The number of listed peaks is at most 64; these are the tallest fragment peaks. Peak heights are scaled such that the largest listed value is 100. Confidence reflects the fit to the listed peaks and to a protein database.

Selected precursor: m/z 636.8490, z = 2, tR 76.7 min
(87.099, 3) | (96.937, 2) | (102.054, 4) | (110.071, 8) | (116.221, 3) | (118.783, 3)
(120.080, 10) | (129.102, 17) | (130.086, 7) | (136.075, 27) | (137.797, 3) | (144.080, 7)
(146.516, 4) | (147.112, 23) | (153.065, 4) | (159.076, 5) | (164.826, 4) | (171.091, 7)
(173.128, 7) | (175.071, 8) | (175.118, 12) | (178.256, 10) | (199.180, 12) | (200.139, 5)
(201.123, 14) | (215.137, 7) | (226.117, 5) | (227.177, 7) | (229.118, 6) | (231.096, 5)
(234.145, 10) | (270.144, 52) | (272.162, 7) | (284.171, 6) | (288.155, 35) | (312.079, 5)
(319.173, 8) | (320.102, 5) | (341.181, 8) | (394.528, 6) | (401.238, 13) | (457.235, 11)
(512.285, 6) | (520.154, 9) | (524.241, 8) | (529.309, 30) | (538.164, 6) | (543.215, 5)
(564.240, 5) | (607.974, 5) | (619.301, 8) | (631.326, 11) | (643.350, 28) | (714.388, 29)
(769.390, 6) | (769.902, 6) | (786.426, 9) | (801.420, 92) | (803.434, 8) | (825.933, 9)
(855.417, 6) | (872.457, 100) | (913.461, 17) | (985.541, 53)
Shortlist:
* SSILASANPIGSR: almost certain
Molecular formula: C53H93N17O19; Calculated mass: 1271.6834 Da
Annotated peaks: [(175.118, "y1"), (319.173, "y3"), (529.309, "y5"), (643.350, "y6"), (714.388, "y7"), (801.420, "y8"), (872.457, "y9"), (985.541, "y10"), (175.071, "b2"), (288.155, "b3"), (401.238, "b4"), (512.285, "y5-17"), (270.144, "b3-18"), (159.076, "internal-AS"), (173.128, "internal-SI-28"), (199.180, "internal-IL-28"), (201.123, "internal-SI"), (227.177, "internal-IL"), (272.162, "internal-LAS")]

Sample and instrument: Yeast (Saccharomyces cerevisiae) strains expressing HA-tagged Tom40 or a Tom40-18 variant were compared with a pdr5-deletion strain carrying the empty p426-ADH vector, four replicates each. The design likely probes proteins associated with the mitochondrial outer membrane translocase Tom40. Digestion was done with trypsin. Fragmentation: HCD.